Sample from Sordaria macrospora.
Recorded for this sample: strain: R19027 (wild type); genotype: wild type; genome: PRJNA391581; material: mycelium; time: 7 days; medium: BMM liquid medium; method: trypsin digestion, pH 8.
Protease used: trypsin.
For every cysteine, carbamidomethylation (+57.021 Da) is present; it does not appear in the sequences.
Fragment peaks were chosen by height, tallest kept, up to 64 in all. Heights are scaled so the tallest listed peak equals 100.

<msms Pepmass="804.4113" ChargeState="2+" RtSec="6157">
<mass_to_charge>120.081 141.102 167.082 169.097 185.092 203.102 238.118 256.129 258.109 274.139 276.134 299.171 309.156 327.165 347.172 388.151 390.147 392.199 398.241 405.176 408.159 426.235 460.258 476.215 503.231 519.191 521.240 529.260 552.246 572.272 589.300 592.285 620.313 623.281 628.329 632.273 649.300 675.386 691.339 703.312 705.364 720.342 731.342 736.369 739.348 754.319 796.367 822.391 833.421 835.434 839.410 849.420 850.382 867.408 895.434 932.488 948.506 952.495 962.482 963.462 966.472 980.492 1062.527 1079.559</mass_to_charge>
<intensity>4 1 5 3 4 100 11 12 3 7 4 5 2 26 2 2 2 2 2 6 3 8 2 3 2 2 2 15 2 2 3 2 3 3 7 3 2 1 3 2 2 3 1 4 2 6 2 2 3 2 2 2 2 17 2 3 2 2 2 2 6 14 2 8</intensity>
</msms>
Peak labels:
ion	m/z
y2+ +PS	203.102
y3+ +A	274.139
y6+ +PSA	529.260
y7+ +V	628.329
b4+	460.258
b5+ +E	589.300
b6+ +F	736.369
b7+ +M	867.408
b8+ +I	980.492
b9+ +V	1079.559
y2-H2O+	185.092
y3-H2O+	256.129
y4-H2O+	327.165
b5-NH3+	572.272
b7-NH3+	850.382
b8-H2O+	962.482
b8-NH3+	963.462
b9-NH3+	1062.527
a7+	839.410
a8+	952.495
internal AP-CO	141.102
internal AP	169.097
internal QE	258.109
internal FQ	276.134
internal AFQ	347.172
internal EFM-H2O	390.147
internal FMI	392.199
internal FQE	405.176
internal EFM	408.159
internal AFQE	476.215
internal EFMI	521.240
internal FQEF	552.246
imm F	120.081
Likeliest peptide: LAFQEFMIVPSAAPS
Match probability: 99%
Chemical formula: C75H114N16O21S
Error: +1.0 ppm
Matched intensity: 74%
Order not shown by the fragments: L1-Q4, P10-A12, P14-S15